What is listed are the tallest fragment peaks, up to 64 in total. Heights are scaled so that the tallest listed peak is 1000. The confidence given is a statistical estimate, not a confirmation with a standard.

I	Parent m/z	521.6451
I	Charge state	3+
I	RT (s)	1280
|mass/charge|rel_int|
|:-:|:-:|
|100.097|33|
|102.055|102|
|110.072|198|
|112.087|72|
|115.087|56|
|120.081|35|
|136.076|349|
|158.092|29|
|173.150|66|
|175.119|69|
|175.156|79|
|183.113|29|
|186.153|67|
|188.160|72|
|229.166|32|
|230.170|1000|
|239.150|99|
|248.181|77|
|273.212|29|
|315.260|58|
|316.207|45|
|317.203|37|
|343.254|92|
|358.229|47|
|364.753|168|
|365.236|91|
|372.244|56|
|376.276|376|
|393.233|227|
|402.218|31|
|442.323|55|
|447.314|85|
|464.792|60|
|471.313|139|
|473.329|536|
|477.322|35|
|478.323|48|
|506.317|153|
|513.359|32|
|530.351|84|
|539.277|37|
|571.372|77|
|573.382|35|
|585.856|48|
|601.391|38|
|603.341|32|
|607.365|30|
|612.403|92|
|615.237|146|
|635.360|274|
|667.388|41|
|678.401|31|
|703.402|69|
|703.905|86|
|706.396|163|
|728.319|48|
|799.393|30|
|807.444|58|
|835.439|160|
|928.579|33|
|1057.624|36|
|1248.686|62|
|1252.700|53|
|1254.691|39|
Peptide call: [+229.1629]-YIEAEVRPK[+229.1629]
Confidence in the match: almost certain, 99%
Monoisotopic mass: 1561.9234 Da
Precursor mass error: -6.3 ppm
Intensity explained: 62%
Bond coverage: 7 of 8
Protein match: Heat shock 70 kDa protein 4a (hspa4a, Q7ZU46)
Protein positions: 690-698
Protein's organism: Danio rerio
Order not shown by the fragments: V6-R7
Fragment ions: whole tag (230.170), y2 (473.329), y1 (376.276), imm. Y (136.076), b3 (635.360), b1 (393.233), y4(2+) (364.753), b4 (706.396), b5 (835.439), b2 (506.317), imm. E (102.055), y3-17 (612.403), a1 (365.236), imm. R-17 (112.087), y6(2+) (464.792), a5 (807.444), y8(2+) (585.856), a2 (478.323), y7 (1057.624), y6 (928.579), a4 (678.401), a3 (607.365)

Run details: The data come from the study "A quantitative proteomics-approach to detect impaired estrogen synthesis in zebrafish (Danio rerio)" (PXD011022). Sample source (organism): Danio rerio. Conditions of this sample: material: testis; time: 21 days exposure. Protease used: trypsin. MS/MS acquired on Q Exactive.